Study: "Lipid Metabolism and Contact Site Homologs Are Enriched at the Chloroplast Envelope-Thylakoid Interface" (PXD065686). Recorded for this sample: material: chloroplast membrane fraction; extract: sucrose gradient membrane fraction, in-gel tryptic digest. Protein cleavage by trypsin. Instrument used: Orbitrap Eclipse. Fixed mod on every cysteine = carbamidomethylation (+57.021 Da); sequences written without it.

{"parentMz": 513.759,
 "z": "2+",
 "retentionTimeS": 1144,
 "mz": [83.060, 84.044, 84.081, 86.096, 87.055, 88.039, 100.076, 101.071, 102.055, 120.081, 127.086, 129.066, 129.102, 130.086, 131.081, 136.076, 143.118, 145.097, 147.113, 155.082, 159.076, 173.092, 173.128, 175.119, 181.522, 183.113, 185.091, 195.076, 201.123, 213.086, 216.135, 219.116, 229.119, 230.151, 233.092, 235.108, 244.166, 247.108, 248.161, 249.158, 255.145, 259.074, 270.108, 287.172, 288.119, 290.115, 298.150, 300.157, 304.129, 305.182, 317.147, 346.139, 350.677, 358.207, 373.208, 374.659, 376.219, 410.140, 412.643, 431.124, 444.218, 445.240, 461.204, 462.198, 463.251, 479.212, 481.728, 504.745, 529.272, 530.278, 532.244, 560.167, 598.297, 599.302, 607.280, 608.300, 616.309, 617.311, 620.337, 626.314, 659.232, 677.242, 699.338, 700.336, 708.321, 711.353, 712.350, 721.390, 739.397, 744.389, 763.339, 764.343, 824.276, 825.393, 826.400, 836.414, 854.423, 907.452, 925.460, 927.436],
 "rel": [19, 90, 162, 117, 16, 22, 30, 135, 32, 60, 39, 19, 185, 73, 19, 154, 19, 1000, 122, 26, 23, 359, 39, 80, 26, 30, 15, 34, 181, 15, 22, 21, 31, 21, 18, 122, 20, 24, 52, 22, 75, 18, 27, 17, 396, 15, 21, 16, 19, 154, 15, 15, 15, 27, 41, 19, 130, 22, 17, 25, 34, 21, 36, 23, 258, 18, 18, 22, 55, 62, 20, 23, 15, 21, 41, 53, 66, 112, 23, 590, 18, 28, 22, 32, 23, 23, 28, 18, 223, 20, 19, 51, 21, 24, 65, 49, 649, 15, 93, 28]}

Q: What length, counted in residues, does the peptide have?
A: The peptide has 10 residues.

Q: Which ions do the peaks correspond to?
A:
147.113  y1 +K
248.161  y2 +T
305.182  y3 +G
376.219  y4 +A
463.251  y5 +S
626.314  y6 +Y
739.397  y7 +I
854.423  y8 +D
925.460  y9 +A
173.092  b2 +TA
288.119  b3 +D
129.102  y1-H2O
130.086  y1-NH3
230.151  y2-H2O
287.172  y3-H2O
358.207  y4-H2O
445.240  y5-H2O
608.300  y6-H2O
721.390  y7-H2O
836.414  y8-H2O
907.452  y9-H2O
155.082  b2-H2O
270.108  b3-H2O
145.097  a2
101.071  internal AG-CO
129.066  internal AG
131.081  internal SA-CO
159.076  internal SA
201.123  internal DI-CO
229.119  internal DI
300.157  internal ADI
317.147  internal SAGT
479.212  internal DIYS
84.081  K-NH3 immonium
86.096  L/I immonium
88.039  D immonium
136.076  Y immonium

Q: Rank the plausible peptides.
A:
1) TADIYSAGTK, 0.99
Probable co-eluting peptide: DFM(ox)SPQER, 2+, precursor 513.22. Ions: y1 175.119, b3 410.140, y4 529.272, y5 616.309, y6 763.339